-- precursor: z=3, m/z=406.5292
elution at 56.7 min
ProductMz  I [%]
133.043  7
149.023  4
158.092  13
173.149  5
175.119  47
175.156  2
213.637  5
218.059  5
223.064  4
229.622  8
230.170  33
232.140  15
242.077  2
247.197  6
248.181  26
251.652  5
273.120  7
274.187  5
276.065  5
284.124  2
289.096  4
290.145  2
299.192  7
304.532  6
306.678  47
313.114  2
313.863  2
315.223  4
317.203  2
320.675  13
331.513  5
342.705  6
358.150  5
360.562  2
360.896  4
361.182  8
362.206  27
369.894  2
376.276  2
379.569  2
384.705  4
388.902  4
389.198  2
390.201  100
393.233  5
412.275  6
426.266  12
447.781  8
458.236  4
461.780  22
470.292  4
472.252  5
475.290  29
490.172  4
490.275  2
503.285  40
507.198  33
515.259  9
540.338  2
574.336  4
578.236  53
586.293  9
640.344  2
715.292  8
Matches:
- (tmt)-C(cam)IHAGC(cam)DR | firm
Modified residues: a TMT 6/10/11-plex tag on the N-terminus, carbamidomethylation on C1 and carbamidomethylation on C6
Chemical formula: C45[13C]4H81N16[15N]O15S2
Mass error: +1.1 ppm
Intensity explained: 60%
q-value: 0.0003
Protein: A disintegrin and metalloproteinase with thrombospondin motifs 4 (ADAMTS4, O75173)
Organism: Homo sapiens
Neutral mass: 1216.566 Da
Order not shown by the fragments: none
Ions assigned: 133.043 [C(cam) immonium], 158.092 [y_1-NH3], 175.119 [y_1], 218.059 [int. GC(cam)], 230.170 [cleaved tag], 273.120 [y_2-NH3], 276.065 [int. C(cam)D], 289.096 [int. AGC(cam)], 290.145 [y_2], 320.675 [b_3++], 358.150 [y_6++], 362.206 [a_1], 384.705 [b_5++], 390.201 [b_1], 475.290 [a_2], 490.172 [y_4-NH3], 503.285 [b_2], 507.198 [y_4], 578.236 [y_5], 640.344 [b_3], 715.292 [y_6]

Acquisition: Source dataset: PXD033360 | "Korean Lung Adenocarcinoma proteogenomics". Sample species: Homo sapiens. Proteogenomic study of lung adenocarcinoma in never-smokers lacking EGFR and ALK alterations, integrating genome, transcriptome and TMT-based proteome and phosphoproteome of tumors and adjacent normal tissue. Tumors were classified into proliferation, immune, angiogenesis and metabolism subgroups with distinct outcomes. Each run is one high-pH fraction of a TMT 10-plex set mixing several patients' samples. Experimental condition: material: lung tissue; clinical group: never-smoker lung adenocarcinoma without EGFR or ALK alteration; extract: tryptic peptides, high-pH reversed-phase fraction, global proteome; fraction: 6. Enzymatic digestion was performed using trypsin. Spectra were acquired by HCD fragmentation; the instrument was Q Exactive.